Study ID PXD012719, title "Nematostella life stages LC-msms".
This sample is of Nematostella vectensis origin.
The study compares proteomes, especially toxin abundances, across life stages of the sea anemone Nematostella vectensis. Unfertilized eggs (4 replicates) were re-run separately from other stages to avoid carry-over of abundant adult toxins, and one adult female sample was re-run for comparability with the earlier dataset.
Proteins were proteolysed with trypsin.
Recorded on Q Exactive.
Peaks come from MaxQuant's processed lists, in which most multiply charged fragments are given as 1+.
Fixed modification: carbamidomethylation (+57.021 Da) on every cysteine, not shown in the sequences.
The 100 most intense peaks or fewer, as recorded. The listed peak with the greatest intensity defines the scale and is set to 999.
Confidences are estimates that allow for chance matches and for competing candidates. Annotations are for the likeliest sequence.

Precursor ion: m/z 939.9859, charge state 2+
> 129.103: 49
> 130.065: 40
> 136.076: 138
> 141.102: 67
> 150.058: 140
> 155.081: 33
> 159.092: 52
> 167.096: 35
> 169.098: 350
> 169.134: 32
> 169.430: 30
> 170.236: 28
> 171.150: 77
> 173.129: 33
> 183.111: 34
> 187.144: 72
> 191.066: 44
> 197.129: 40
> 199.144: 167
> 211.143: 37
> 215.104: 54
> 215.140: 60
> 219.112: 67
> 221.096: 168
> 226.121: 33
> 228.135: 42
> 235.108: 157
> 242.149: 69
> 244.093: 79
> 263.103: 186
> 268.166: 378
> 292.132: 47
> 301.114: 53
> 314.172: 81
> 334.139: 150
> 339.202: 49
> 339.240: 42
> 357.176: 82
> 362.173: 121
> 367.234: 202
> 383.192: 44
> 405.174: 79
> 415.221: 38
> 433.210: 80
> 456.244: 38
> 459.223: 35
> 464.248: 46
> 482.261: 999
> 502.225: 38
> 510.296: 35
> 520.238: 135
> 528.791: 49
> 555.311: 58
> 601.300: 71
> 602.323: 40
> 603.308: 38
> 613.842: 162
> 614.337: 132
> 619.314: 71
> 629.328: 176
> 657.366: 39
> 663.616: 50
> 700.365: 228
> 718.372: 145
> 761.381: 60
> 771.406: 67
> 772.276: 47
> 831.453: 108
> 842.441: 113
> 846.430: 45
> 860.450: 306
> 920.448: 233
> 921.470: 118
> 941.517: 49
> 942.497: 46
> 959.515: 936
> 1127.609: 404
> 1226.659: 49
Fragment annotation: 150.058 [y1] | 221.096 [y2] | 292.132 [y3] | 920.448 [y9] | 199.144 [b2] | 555.311 [b5] | 860.450 [b8] | 959.515 [b9] | 1127.609 [b11] | 1226.659 [b12] | 842.441 [b8-H2O] | 942.497 [b9-NH3] | 171.150 [a2] | 268.166 [internal VPA] | 314.172 [internal VVD] | 334.139 [internal DFA] | 357.176 [internal LQD] | 367.234 [internal VPAV] | 405.174 [internal DFAA] | 433.210 [internal VDFA] | 456.244 [internal VLQD] | 482.261 [internal PAVVD] | 629.328 [internal PAVVDF]
Peptide call: VVLQDFTGVPAVVDFAAM [99%]
Mods: none | Theoretical neutral mass: 1877.9597 Da | Cleavages seen: 9 of 17 | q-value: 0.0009 | From protein: Cytoplasmic aconitate hydratase (NEMVEDRAFT_v1g93721, A7RU37) | Location: 56-73 | Organism: Nematostella vectensis | Residues the ladder does not order: L3-D5, F6-G8, P10-A11, V13-F15